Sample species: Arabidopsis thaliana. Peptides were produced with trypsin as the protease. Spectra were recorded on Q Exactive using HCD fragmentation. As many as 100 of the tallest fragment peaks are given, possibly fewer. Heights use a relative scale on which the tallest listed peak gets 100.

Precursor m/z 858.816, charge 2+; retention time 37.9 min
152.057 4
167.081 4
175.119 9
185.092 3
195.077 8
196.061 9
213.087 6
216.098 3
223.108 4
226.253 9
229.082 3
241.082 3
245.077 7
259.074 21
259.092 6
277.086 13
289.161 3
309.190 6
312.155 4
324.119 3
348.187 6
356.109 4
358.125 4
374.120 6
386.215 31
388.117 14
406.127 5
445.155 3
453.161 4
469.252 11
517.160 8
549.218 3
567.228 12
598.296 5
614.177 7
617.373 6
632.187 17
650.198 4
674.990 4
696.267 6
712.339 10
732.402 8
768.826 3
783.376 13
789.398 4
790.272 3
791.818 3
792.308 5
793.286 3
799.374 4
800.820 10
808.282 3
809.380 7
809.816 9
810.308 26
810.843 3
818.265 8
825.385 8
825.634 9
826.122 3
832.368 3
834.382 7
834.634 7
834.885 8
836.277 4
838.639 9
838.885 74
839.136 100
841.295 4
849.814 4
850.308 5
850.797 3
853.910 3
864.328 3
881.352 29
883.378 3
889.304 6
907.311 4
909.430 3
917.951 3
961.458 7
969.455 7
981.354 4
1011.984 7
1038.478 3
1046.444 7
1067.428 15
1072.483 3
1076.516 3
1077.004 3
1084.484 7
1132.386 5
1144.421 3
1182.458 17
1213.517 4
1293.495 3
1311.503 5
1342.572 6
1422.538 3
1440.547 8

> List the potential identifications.
- EM[Oxidation]EEDWANET[Phospho]PNR	99%

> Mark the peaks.
y1: 175.119
b2-CH4SO: 213.087
int(EE-H2O): 241.082
int(ED): 245.077
b2-H2O: 259.074
int(EE): 259.092
b2: 277.086
y2: 289.161
int(EED-H2O): 356.109
int(EED): 374.120
y3: 386.215
b3-H2O: 388.117
b3: 406.127
y4-H3PO4: 469.252
b4-H2O: 517.160
y4-H2O: 549.218
y4: 567.228
y5-H3PO4: 598.296
b5-H2O: 632.187
b5: 650.198
y5: 696.267
y6-H3PO4: 712.339
y7-H3PO4: 783.376
y6-H2O: 792.308
y6-NH3: 793.286
a6: 808.282
y6: 810.308
b6-H2O: 818.265
b6: 836.277
parent-H2O^2: 849.814
parent-NH3^2: 850.308
y7-NH3: 864.328
y7: 881.352
b7-H2O: 889.304
b7: 907.311
y8-H3PO4: 969.455
y8: 1067.428
y9-H3PO4: 1084.484
b9-H2O: 1132.386
y9: 1182.458
y10-H3PO4: 1213.517
y10-H2O: 1293.495
y10: 1311.503
y11-H3PO4: 1342.572
y11-H2O: 1422.538
y11: 1440.547

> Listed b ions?
b2, b3, b5, b6 and b7.

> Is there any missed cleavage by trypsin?
The peptide contains none.

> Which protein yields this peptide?
Homeobox-DDT domain protein RLT1 (RLT1, F4HY56), residues 1592 to 1604; number of other genes with the same peptide: 3.

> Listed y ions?
y1, y2, y3, y4, y5, y6, y7, y8, y9, y10 and y11.